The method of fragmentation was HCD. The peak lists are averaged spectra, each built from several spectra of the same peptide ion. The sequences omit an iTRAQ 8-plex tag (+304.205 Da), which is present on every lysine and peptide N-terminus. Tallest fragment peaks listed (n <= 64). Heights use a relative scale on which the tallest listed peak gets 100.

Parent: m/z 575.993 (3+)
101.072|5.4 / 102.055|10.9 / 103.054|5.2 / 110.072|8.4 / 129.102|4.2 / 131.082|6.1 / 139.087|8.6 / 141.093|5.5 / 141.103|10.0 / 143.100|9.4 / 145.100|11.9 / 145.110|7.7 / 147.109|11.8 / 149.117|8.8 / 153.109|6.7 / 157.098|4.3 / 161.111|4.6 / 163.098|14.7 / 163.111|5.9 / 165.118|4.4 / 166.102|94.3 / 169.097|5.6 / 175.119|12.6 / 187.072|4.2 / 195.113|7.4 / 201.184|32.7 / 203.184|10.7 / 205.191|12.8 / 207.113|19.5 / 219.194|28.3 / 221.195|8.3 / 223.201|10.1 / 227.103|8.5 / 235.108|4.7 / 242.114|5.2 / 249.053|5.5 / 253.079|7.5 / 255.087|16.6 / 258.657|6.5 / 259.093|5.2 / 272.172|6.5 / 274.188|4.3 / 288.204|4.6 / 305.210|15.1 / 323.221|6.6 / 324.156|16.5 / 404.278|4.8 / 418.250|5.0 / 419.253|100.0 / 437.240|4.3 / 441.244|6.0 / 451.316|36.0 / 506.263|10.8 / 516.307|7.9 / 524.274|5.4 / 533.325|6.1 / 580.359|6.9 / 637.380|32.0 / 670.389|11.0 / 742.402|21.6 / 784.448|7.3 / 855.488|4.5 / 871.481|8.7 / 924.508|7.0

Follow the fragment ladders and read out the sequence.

With a charge of 3+, the precursor at m/z 575.993 amounts to 1724.957 Da as a neutral molecule.

y fragments, read from the C-terminus, starting with one water and one proton (19.018):
y1 451.316: +432.298 = K(+304.21)
y2 580.359: +129.043 = E
y3 637.380: +57.021 = G
y4 784.448: +147.068 = F
y5 871.481: +87.033 = S
Last y -> MH+ (whole peptide): 854.48 = a gap of unknown composition

The b ions, taken from the N-terminus, build up from a proton (1.007):
b1 419.253: +418.246 = N with the terminal +304.21
b2 516.307: +97.054 = P
b4 742.402: +226.095 = maybe E + P; order not shown
b5 855.488: +113.086 = L/I

Sequence with mass gaps: NP(226.095 Da)LSFGEK. Any L could be I.

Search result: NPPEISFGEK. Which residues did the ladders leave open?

- PE: calculated 226.095, observed 226.095
Total: 1724.956 Da calculated, 1724.957 Da from the precursor.

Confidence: 99%
Matched peaks: 102.06 [imm E], 305.21 [tag ion], 324.16 [int(PPE)], 419.25 [b1], 437.24 [int(PPEI)], 451.32 [y1], 516.31 [b2], 524.27 [int(PPEIS)], 580.36 [y2], 637.38 [y3], 742.40 [b4], 784.45 [y4], 855.49 [b5], 871.48 [y5], 924.51 [b6-18]